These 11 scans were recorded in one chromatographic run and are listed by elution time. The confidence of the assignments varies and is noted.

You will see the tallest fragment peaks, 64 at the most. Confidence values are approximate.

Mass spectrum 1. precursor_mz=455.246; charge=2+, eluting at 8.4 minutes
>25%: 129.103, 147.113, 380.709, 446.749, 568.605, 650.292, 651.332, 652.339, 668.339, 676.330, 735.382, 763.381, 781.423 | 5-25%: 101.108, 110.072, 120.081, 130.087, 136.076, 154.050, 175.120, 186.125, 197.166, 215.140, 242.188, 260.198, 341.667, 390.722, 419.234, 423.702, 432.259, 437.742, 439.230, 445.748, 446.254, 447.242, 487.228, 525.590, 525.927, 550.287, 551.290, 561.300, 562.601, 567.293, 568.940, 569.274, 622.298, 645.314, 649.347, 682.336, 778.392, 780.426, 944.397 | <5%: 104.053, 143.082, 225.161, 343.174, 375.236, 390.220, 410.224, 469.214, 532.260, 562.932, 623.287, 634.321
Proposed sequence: RADGSYIK, fairly high
Bonds covered: 4 of 7; Organism: Nitratidesulfovibrio vulgaris
Peaks accounted for: 101.108: K immonium; 129.103: y(1)-18; 130.087: y(1)-17; 136.076: Y immonium; 147.113: y(1); 242.188: y(2)-18; 260.198: y(2); 343.174: b(3); 469.214: b(5)-18; 487.228: b(5); 550.287: y(5)-17; 622.298: a(6); 650.292: b(6); 735.382: a(7); 763.381: b(7)

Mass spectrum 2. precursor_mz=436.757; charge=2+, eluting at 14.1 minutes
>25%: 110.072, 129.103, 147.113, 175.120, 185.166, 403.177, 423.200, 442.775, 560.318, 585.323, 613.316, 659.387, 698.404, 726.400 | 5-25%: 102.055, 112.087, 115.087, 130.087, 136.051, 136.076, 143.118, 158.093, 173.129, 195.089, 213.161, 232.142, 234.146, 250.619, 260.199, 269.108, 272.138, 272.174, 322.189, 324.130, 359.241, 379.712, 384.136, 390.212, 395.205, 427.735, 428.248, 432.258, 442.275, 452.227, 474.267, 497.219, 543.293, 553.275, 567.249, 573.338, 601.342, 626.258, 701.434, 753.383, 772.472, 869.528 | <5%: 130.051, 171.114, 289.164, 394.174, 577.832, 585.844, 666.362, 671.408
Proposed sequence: RDMPLIK, medium
Peaks accounted for: 112.087: R-17 immonium; 129.103: y(1)-18; 130.087: y(1)-17; 147.113: y(1); 250.619: b(4)(2+); 260.199: y(2); 272.138: b(2); 403.177: b(3); 428.248: precursor-17(2+); 585.323: a(5); 613.316: b(5); 698.404: a(6); 726.400: b(6)

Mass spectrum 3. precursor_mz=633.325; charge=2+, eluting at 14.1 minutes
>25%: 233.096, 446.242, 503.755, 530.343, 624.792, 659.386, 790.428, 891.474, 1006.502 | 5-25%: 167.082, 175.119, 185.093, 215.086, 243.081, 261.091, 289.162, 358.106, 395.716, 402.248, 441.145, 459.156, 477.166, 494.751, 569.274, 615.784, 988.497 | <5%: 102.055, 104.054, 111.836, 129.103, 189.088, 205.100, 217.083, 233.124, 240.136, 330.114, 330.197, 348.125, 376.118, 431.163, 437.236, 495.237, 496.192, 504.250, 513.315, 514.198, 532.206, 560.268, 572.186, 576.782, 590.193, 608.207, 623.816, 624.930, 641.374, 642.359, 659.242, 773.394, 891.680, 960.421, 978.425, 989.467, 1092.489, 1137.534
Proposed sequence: unassigned
A peptide near this m/z would explain some peaks: EMDTMEKLNR, 2+, precursor 633.80. Ions: 175.119: y(1); 261.091: b(2); 289.162: y(2); 376.118: b(3); 402.248: y(3); 477.166: b(4); 530.343: y(4); 608.207: b(5); 659.386: y(5); 790.428: y(6); 891.474: y(7); 978.425: b(8); 1006.502: y(8); 1137.534: y(9)

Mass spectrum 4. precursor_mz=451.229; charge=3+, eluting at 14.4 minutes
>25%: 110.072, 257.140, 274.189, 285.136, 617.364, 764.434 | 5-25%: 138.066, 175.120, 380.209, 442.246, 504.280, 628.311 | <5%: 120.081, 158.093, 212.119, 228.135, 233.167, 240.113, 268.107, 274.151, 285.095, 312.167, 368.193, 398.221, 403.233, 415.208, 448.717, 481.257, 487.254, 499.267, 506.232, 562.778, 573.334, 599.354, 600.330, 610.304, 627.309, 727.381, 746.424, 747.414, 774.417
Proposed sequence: VQLDTGDYRER, medium
Peaks accounted for: 158.093: y(1)-17; 175.120: y(1); 228.135: b(2); 312.167: y(4)(2+); 442.246: y(3)-18; 448.717: y(7)(2+); 506.232: y(8)(2+); 562.778: y(9)(2+)
Probable co-eluting peptide: HFLTEVR, 2+, precursor 451.25. Ions: 274.189: y(2); 285.136: b(2); 398.221: b(3); 403.233: y(3); 499.267: b(4); 504.280: y(4); 617.364: y(5); 628.311: b(5); 727.381: b(6); 764.434: y(6)

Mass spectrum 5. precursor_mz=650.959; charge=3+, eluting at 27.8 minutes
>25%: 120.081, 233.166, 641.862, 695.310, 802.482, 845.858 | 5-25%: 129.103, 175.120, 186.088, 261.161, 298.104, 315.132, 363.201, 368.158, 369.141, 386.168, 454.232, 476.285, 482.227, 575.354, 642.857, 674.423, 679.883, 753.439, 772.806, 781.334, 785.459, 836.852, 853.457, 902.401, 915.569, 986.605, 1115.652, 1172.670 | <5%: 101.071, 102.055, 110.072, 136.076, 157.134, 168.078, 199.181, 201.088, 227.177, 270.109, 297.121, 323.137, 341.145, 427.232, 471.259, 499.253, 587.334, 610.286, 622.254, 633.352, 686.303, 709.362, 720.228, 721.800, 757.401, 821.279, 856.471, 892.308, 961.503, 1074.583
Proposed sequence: no reliable match
A peptide near this m/z would explain some peaks: QGEAIQVVLSTR, 2+, precursor 650.87. Ions: 175.120: y(1); 186.088: b(2); 315.132: b(3); 363.201: y(3); 386.168: b(4); 476.285: y(4); 499.253: b(5); 575.354: y(5); 674.423: y(6); 802.482: y(7); 915.569: y(8); 986.605: y(9); 1172.670: y(11)

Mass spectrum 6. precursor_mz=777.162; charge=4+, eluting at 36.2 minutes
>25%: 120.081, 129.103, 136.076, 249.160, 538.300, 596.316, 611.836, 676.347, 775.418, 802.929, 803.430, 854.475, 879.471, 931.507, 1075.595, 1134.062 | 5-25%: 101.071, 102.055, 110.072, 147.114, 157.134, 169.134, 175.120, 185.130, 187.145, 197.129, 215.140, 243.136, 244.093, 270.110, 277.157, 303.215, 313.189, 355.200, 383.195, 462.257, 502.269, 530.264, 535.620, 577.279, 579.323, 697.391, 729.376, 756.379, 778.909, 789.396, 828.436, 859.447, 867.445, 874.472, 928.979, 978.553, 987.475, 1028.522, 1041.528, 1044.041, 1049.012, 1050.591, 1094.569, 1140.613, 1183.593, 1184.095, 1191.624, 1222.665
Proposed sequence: unidentified

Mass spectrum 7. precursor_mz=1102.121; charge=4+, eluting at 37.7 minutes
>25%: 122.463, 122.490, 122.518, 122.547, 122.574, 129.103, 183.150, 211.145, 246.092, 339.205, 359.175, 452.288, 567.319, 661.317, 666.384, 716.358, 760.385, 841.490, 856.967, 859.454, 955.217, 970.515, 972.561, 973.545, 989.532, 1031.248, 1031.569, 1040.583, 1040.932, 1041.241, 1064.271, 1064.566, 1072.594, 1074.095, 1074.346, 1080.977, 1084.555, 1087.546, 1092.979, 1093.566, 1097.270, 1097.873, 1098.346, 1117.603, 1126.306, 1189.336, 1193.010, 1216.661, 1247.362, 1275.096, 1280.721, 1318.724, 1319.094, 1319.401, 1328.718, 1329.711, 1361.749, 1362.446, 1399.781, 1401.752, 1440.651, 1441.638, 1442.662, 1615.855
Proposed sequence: no reliable match

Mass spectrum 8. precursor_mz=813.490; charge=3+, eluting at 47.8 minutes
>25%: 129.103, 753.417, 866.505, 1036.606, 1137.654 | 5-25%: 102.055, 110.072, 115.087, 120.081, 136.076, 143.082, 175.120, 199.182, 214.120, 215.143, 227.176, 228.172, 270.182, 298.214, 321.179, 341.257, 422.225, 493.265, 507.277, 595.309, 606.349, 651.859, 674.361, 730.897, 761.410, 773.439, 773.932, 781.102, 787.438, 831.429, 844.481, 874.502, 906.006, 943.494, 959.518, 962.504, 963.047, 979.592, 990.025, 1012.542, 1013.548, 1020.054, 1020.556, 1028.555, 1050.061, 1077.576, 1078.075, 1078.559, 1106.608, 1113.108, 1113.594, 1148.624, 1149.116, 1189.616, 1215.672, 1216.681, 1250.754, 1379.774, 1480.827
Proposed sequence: not identified

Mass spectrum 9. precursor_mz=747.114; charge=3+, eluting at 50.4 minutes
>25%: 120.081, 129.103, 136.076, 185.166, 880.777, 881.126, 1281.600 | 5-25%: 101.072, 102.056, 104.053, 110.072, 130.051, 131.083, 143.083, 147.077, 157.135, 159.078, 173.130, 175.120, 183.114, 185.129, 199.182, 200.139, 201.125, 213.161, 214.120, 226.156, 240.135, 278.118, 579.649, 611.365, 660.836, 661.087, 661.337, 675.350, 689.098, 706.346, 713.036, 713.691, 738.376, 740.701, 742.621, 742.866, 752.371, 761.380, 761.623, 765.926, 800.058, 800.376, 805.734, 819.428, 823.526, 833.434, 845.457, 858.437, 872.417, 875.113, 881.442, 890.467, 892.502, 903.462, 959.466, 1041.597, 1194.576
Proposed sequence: no peptide assigned

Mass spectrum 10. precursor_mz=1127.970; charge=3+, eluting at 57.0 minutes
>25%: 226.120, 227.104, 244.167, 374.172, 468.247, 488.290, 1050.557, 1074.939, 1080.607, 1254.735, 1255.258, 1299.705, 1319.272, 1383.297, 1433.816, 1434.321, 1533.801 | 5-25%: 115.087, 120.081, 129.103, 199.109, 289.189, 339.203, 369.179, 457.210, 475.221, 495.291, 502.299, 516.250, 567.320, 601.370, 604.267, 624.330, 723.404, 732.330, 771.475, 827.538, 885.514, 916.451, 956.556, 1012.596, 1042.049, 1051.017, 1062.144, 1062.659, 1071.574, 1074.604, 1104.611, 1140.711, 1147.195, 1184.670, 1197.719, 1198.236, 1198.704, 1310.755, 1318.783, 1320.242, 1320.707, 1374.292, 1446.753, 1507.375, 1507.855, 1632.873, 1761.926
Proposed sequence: AAPEFTEQNTK[Acetyl]VELLETGIKVVDLLIPFPK, fairly high
Bonds covered: 15 of 29; Organism: Nitratidesulfovibrio vulgaris
Peaks accounted for: 115.087: a(2); 120.081: F immonium; 129.103: y(1)-18; 244.167: y(2); 369.179: b(4); 374.172: int PEF; 475.221: int PEFT; 488.290: y(4); 516.250: b(5); 601.370: y(5); 604.267: int PEFTE; 827.538: y(7); 1012.596: y(18)(2+); 1062.144: y(19)(2+); 1080.607: y(28)(3+); 1140.711: y(10); 1147.195: y(20)(2+); 1197.719: y(21)(2+); 1254.735: y(22)(2+); 1318.783: y(23)(2+); 1374.292: y(24)-18(2+); 1383.297: y(24)(2+); 1433.816: y(25)(2+); 1434.321: y(25)(2+) isotope; 1507.375: y(26)(2+)
Probable co-eluting peptide: GVPQIEVSFDIDANGIVNVAAK, 2+, precursor 1128.60. Ions: 289.189: y(3); 495.291: b(5); 502.299: y(5); 723.404: b(7); 771.475: y(8); 885.514: y(9); 956.556: y(10); 1184.670: y(12); 1533.801: y(15); 1632.873: y(16)

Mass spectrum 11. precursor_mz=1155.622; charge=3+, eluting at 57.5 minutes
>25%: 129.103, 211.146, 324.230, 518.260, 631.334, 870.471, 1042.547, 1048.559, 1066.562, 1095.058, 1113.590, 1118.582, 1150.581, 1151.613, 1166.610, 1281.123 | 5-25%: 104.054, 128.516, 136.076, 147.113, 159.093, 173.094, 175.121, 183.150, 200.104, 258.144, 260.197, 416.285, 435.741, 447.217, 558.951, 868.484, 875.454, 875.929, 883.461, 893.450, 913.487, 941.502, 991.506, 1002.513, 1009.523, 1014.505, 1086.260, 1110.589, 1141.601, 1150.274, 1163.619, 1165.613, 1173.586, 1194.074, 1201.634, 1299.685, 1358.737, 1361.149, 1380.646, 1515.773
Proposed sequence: unidentified

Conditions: The study's record names Nitratidesulfovibrio vulgaris str. Hildenborough and Methanococcus maripaludis S2. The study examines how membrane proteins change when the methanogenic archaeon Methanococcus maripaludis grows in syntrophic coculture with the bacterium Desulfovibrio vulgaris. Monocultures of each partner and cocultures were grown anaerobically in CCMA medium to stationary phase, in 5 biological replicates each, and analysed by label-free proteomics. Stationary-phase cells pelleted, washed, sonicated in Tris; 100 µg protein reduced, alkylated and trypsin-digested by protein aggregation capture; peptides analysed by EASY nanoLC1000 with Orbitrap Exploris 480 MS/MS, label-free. Sample conditions: material: whole cells; medium: CCMA medium, anaerobic, 37 °C; time: stationary phase. Proteolysis: trypsin. Instrument = Orbitrap Exploris 480; fragmentation = HCD.